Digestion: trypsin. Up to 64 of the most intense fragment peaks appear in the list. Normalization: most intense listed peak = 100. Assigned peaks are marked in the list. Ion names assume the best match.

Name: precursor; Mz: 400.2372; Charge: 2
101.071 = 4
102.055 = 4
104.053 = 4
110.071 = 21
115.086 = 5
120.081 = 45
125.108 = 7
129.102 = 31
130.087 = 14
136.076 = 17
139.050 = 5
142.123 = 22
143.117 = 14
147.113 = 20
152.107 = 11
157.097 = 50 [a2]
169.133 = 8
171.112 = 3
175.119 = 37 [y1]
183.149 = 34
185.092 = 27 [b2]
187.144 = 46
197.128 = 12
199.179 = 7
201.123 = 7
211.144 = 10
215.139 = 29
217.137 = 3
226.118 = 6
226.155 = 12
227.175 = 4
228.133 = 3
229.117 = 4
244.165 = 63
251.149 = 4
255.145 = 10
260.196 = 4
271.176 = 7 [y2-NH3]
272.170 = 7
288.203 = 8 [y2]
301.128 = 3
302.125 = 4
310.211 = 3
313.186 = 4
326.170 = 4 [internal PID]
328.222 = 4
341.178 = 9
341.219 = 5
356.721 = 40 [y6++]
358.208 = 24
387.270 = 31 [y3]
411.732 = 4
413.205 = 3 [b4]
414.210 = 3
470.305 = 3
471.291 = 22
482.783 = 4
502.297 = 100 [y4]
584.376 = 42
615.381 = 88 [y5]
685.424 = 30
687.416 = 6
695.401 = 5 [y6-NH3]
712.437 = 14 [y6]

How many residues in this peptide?
Residue count: 7.

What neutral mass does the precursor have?
That works out to 798.460 Da: (m/z − 1.00728) × 2.

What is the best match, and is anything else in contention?
SPIDVIR (confident)